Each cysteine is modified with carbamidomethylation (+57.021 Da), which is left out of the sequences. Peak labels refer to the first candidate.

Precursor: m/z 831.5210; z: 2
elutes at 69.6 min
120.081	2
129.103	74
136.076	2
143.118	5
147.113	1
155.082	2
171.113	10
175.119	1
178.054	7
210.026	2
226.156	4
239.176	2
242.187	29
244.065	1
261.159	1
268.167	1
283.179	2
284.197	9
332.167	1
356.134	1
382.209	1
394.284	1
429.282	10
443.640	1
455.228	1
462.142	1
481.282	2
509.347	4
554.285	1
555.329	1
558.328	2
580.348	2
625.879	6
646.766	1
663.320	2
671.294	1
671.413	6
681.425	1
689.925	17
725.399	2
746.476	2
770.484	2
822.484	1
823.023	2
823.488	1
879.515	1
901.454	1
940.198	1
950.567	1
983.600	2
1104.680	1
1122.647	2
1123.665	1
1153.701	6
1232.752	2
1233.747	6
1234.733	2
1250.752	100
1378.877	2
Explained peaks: y1 = 147.113 | y4 = 429.282 | y5 = 558.328 | y6 = 671.413 | y7 = 770.484 | y9 = 983.600 | y11 = 1153.701 | y12 = 1250.752 | y12 2+ = 625.879 | y13 2+ = 689.925 | y14 2+ = 746.476 | b2 = 171.113 | b3 = 284.197 | b5 = 509.347 | b12 = 1233.747 | y1-H2O = 129.103 | y12-H2O = 1232.752 | b4-H2O = 394.284 | a2 = 143.118 | int. PG = 155.082 | int. KP = 226.156 | int. LK = 242.187 | int. PGL = 268.167 | int. KPG = 283.179 | int. PGLN = 382.209 | int. PGLNV = 481.282 | int. PGLNVV = 580.348
Call: GLLKPGLNVVLEGPKK (prob. 0.99)
Modifications: none | Elemental formula: C77H136N20O20 | Theoretical neutral mass: 1661.0240 Da | Precursor mass error: +2.1 ppm | Explained intensity: 85% | Bonds covered: 10 of 15 | Organism: Homo sapiens | Residues the ladder does not order: G1-L2, G6-L7, N8-V9, G13-K15

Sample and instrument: Taxonomy: Homo sapiens. Conditions of this sample: treatment: SP1 motif DNA; method: label-free; reduction/alkylation: DTT and iodoacetamide. The peptides result from digestion with trypsin. Precursors were fragmented using HCD.